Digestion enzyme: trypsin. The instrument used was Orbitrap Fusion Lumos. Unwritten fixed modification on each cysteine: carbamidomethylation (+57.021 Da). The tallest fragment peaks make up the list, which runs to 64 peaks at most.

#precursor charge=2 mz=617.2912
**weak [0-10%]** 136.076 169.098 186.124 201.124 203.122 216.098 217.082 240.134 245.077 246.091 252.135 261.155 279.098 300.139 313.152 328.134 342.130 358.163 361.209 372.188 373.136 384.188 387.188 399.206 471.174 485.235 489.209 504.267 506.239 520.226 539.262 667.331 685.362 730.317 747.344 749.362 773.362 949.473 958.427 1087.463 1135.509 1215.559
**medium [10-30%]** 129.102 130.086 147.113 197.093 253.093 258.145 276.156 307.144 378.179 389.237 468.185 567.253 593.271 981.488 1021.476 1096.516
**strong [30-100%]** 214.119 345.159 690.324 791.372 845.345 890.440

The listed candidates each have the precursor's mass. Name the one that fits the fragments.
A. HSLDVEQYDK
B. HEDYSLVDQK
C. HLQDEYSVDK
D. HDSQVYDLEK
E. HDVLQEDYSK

D. Count of matched b and y ions: 3 for A, 3 for B, 4 for C, 14 for D and 5 for E.

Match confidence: 99%
Assigned peaks: y1-H2O 129.102, y1-NH3 130.086, immonium Y 136.076, y1 147.113, b2 253.093, y2-H2O 258.145, y2 276.156, internal DLE 358.163, y3 389.237, b4 468.185, y4 504.267, b5 567.253, y5 667.331, b6 730.317, b7 845.345, b8 958.427, y8 981.488, b9 1087.463, y9 1096.516